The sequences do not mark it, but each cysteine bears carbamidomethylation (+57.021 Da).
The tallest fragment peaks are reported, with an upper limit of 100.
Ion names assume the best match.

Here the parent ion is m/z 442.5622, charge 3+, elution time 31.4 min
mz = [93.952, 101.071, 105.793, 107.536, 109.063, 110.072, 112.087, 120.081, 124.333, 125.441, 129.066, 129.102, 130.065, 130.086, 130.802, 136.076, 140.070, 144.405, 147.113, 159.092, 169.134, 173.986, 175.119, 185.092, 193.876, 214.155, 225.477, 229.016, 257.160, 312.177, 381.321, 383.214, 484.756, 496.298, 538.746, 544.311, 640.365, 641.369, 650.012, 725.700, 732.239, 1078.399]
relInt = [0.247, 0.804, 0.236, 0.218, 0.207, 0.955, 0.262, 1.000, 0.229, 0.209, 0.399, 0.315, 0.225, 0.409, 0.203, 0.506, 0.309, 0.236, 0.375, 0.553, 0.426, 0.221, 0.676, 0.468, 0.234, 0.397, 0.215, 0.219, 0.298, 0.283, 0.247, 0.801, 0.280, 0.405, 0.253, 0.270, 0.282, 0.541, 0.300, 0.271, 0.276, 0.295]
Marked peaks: 175.119: y1 +R, 312.177: y2 +H, 383.214: y3 +A, 496.298: y4 +L, 484.756: y8(2+), 101.071: a1, 110.072: H immonium, 112.087: R-NH3 immonium, 159.092: W immonium
Proposed peptide: QTQTGWQLAHR - confident, 99%
Molecular formula: C57H88N20O17 | Calculated mass: 1324.6636 Da | Bonds covered: 5 of 10 | From protein: Copine-3 (CPNE3, A0A671Z1F3) | Protein positions: 168-178 | Organism: Sparus aurata

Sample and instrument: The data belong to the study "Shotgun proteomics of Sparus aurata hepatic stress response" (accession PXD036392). The sample analysed here came from Sparus aurata. Experimental condition: material: liver; trial: overcrowding; time: 54 days. Cleavage enzyme: trypsin. Instrument of acquisition: Q Exactive.